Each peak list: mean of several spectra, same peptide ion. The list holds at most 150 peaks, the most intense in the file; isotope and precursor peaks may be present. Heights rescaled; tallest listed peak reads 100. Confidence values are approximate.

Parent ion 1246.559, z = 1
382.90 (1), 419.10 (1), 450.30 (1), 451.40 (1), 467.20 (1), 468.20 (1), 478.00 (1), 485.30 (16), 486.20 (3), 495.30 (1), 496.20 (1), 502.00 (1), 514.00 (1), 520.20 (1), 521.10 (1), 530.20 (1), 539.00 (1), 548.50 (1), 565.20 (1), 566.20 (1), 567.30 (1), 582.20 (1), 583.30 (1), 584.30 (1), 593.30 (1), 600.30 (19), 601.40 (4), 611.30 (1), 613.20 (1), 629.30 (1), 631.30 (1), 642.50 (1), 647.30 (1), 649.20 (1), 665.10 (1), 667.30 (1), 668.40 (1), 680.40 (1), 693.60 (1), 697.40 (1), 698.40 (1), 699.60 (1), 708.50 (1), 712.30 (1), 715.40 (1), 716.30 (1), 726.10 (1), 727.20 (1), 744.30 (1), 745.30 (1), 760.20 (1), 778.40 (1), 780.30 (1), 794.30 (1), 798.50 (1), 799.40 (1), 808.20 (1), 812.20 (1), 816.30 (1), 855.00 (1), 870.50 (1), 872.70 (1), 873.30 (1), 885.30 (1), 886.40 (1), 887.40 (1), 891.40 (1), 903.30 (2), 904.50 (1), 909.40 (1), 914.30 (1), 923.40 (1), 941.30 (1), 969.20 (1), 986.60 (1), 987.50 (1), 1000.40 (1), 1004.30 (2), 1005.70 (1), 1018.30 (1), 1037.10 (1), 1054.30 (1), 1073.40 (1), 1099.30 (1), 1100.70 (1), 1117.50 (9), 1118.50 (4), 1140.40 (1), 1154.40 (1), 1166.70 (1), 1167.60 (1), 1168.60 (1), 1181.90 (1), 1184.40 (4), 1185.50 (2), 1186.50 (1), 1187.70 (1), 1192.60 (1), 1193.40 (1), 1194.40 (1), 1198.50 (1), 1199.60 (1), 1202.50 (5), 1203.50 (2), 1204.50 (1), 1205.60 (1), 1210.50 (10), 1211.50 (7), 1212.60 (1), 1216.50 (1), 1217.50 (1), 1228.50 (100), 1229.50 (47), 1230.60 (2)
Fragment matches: 485.30 -> y3 +FYR, 600.30 -> y4 +D, 1117.50 -> y9, 1228.50 -> precursor-18, 486.20 -> y3 13C, 601.40 -> y4 13C, 1118.50 -> y9 13C
Putative IDs:
#1 EITSTDDFYR (99%)
Formula: C54H79N13O21
Cleavages seen: 3 of 9
Protein match: Pyruvate kinase I (pykF, P0AD61)
Location: 422-431

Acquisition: Sample: Escherichia coli. The method of fragmentation was CID. Fragment tolerance: 0.5 m/z.